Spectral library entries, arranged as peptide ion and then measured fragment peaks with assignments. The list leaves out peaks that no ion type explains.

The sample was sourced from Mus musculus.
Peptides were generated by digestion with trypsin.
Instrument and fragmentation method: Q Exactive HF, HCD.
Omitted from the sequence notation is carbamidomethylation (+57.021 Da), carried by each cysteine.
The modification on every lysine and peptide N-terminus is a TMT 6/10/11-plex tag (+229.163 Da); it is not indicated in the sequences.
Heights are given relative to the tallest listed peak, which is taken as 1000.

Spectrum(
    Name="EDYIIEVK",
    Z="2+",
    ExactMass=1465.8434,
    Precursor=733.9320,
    peak_list=[
    (136.076, 55, "imm. Y"),
    (230.170, 1000, "intact tag"),
    (279.097, 61, "int. DY"),
    (331.218, 127, "a1"),
    (359.213, 174, "b1"),
    (376.275, 435, "y1"),
    (474.240, 793, "b2"),
    (475.344, 258, "y2"),
    (586.377, 50, "y3-H2O"),
    (604.388, 165, "y3"),
    (609.309, 117, "a3"),
    (637.304, 515, "b3"),
    (717.474, 122, "y4"),
    (722.393, 171, "a4"),
    (750.387, 405, "b4"),
    (863.472, 180, "b5"),
    (964.519, 40, "a6"),
    (992.515, 248, "b6")
]
)
P(correct): 99%

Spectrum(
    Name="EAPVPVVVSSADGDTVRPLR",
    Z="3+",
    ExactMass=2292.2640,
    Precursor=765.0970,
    peak_list=[
    (169.097, 41, "int. AP"),
    (169.134, 343, "int. PV-CO"),
    (175.119, 374, "y1"),
    (197.128, 387, "int. PV"),
    (230.170, 539, "intact tag"),
    (296.197, 233, "int. VPV"),
    (331.218, 149, "a1"),
    (359.212, 326, "b1"),
    (368.229, 40, "y3-NH3"),
    (371.240, 77, "y6²⁺"),
    (385.256, 194, "y3"),
    (395.265, 77, "int. VPVV"),
    (402.254, 148, "a2"),
    (430.250, 381, "b2"),
    (457.264, 97, "y8²⁺"),
    (527.303, 115, "b3"),
    (598.376, 213, "a4"),
    (626.371, 1000, "b4"),
    (724.448, 35, "y6-NH3"),
    (741.472, 36, "y6"),
    (794.498, 100, "a6"),
    (822.493, 280, "b6"),
    (834.456, 35, "y16²⁺"),
    (896.495, 40, "y8-NH3"),
    (913.521, 106, "y8"),
    (921.558, 39, "b7"),
    (1011.523, 36, "y9-NH3"),
    (1256.625, 62, "y12-NH3")
]
)
P(correct): 99%

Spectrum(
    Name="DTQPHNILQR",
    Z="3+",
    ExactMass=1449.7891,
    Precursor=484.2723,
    peak_list=[
    (158.093, 126, "y1-NH3"),
    (175.119, 434, "y1"),
    (200.140, 216, "int. NI-CO"),
    (207.124, 364, "int. PH-CO"),
    (228.134, 175, "int. NI"),
    (230.171, 131, "intact tag"),
    (235.119, 229, "int. PH"),
    (242.150, 91, "int. LQ"),
    (252.109, 109, "int. HN"),
    (286.151, 191, "y2-NH3"),
    (303.178, 109, "y2"),
    (345.197, 350, "b1"),
    (349.162, 66, "int. PHN"),
    (365.193, 59, "int. HNI"),
    (399.235, 95, "y3-NH3"),
    (404.712, 78, "b5²⁺"),
    (416.262, 182, "y3"),
    (418.250, 190, "a2"),
    (428.234, 112, "b2-H2O"),
    (446.245, 531, "b2"),
    (461.733, 84, "b6²⁺"),
    (529.346, 224, "y4"),
    (546.309, 316, "a3"),
    (556.294, 82, "b3-H2O"),
    (574.304, 1000, "b3"),
    (626.362, 116, "y5-NH3"),
    (643.389, 515, "y5"),
    (780.448, 138, "y6"),
    (877.500, 109, "y7")
]
)
P(correct): 99%

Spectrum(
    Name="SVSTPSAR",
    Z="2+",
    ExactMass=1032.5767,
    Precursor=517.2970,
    peak_list=[
    (158.092, 389, "y1-NH3"),
    (175.119, 921, "y1"),
    (229.130, 177, "y2-NH3"),
    (230.170, 1000, "intact tag"),
    (289.207, 210, "a1"),
    (317.202, 401, "b1"),
    (350.194, 324, "y7-H2O²⁺"),
    (388.276, 124, "a2"),
    (413.214, 491, "y4-NH3"),
    (416.270, 227, "b2"),
    (430.241, 204, "y4"),
    (485.293, 140, "b3-H2O"),
    (503.303, 346, "b3"),
    (576.355, 164, "a4"),
    (586.340, 223, "b4-H2O"),
    (604.351, 510, "b4"),
    (618.321, 121, "y6"),
    (717.388, 134, "y7"),
    (788.435, 177, "b6")
]
)
P(correct): 99%

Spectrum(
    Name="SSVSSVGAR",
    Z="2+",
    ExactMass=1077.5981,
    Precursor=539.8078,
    peak_list=[
    (158.092, 497, "y1-NH3"),
    (159.113, 82, "int. SV-CO"),
    (175.119, 1000, "y1"),
    (187.108, 123, "int. SV"),
    (229.130, 142, "y2-NH3"),
    (230.170, 843, "intact tag"),
    (286.151, 282, "y3-NH3"),
    (289.207, 146, "a1"),
    (317.202, 165, "b1"),
    (404.234, 273, "b2"),
    (475.307, 128, "a3"),
    (503.302, 207, "b3"),
    (572.325, 144, "b4-H2O"),
    (576.310, 121, "y6"),
    (590.335, 298, "b4"),
    (649.371, 158, "a5"),
    (659.356, 243, "b5-H2O"),
    (677.367, 546, "b5"),
    (748.439, 95, "a6"),
    (762.410, 154, "y8"),
    (776.435, 95, "b6"),
    (833.457, 210, "b7")
]
)
P(correct): 99%

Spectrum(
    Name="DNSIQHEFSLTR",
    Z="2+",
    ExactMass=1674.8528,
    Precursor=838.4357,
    peak_list=[
    (158.092, 149, "y1-NH3"),
    (175.119, 600, "y1"),
    (230.170, 512, "intact tag"),
    (239.114, 98, "int. HE-CO"),
    (249.098, 197, "int. HE-H2O"),
    (259.140, 190, "y2-NH3"),
    (267.109, 261, "int. HE"),
    (276.167, 125, "y2"),
    (345.197, 477, "b1"),
    (389.251, 109, "y3"),
    (395.167, 130, "int. QHE"),
    (431.246, 138, "a2"),
    (459.240, 291, "b2"),
    (462.741, 206, "b6²⁺"),
    (476.283, 113, "y4"),
    (518.277, 315, "a3"),
    (527.262, 390, "b7²⁺"),
    (546.272, 699, "b3"),
    (623.351, 462, "y5"),
    (631.362, 288, "a4"),
    (659.356, 503, "b4"),
    (752.394, 156, "y6"),
    (759.420, 146, "a5"),
    (787.415, 1000, "b5"),
    (889.453, 218, "y7"),
    (924.474, 131, "b6"),
    (1017.511, 136, "y8"),
    (1217.627, 106, "y10"),
    (1331.670, 269, "y11")
]
)
P(correct): 99%